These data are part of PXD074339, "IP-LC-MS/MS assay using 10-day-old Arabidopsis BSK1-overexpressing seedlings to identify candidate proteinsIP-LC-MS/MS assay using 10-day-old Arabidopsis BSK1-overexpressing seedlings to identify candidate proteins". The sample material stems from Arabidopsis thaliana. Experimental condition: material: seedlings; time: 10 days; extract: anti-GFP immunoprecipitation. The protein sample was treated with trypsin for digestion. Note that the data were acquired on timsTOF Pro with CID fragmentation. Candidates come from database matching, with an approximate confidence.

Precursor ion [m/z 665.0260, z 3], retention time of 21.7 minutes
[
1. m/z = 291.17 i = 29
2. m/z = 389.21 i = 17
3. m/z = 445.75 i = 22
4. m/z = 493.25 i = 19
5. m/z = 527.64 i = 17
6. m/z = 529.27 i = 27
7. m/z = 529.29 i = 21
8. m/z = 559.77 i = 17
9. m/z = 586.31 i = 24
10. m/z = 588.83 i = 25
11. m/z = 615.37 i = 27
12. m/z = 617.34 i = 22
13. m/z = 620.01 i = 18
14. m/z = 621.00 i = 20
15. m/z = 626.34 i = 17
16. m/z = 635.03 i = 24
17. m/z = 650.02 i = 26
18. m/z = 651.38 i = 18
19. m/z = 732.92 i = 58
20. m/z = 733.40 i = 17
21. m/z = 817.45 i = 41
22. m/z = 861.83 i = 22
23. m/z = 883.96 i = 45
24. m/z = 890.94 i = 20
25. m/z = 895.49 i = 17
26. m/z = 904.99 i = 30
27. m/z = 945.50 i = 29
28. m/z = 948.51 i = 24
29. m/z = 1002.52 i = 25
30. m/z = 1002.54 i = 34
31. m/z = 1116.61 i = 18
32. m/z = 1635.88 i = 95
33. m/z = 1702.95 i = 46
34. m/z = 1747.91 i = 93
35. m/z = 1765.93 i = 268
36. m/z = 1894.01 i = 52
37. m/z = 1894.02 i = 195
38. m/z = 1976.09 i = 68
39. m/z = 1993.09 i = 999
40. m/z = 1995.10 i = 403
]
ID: no peptide assigned
Precursor neutral mass: 1992.056 Da